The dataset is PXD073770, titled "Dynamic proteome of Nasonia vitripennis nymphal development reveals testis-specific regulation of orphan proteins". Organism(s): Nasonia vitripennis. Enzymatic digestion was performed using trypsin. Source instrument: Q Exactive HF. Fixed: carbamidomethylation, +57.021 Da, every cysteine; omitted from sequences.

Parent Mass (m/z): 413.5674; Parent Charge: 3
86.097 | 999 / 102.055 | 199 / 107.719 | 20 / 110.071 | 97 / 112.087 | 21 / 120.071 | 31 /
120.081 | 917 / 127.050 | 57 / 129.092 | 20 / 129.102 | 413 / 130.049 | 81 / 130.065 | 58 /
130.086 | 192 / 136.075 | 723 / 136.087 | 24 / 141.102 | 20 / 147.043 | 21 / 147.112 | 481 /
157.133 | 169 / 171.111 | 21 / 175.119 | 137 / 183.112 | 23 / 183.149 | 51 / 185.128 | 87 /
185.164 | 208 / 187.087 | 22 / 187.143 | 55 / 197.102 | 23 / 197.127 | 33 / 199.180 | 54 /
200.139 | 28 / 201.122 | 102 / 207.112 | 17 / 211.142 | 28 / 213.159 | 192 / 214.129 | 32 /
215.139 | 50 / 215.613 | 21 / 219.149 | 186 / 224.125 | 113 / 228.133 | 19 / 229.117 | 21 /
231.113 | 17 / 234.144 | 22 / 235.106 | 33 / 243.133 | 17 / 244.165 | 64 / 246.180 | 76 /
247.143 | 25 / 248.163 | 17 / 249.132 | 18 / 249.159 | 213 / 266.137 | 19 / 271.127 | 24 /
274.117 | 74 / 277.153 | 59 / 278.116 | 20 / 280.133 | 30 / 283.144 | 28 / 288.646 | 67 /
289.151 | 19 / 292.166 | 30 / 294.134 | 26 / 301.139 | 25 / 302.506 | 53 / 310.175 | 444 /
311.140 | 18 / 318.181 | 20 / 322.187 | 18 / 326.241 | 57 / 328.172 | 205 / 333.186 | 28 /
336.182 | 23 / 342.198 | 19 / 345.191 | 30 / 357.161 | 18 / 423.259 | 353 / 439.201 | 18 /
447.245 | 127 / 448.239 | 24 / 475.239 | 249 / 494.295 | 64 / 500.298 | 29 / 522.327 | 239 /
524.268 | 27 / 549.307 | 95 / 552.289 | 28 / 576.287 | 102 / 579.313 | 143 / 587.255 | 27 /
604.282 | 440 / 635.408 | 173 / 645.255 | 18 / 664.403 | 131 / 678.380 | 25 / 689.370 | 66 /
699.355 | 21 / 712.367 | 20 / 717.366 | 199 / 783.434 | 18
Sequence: GRNFELVLYK
Chance of being right: 99%
Formula: C58H91N15O15 | Precursor mass error: -1.2 ppm | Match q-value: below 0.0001 | Observed mass: 1237.680 Da | Order not shown by the fragments: G1-R2
Ions assigned: 86.097 imm. L/I, 102.055 imm. E, 112.087 imm. R-NH3, 120.081 imm. F, 129.102 y1-H2O+, 130.086 y1-NH3+, 136.075 imm. Y, 147.112 y1+, 185.164 int(LV-CO), 197.102 b2-NH3+, 213.159 int(LV), 214.129 b2+, 215.139 int(EL-CO), 229.117 b4-H2O++, 243.133 int(EL), 249.159 int(LY-CO), 277.153 int(LY), 292.166 y2-H2O+, 294.134 b5-NH3++, 310.175 y2+, 326.241 int(LVL), 328.172 b3+, 342.198 int(ELV), 423.259 y3+, 447.245 a4+, 475.239 b4+, 522.327 y4+, 576.287 a5+, 587.255 b5-NH3+, 604.282 b5+, 635.408 y5+, 689.370 a6+, 699.355 b6-H2O+, 717.366 b6+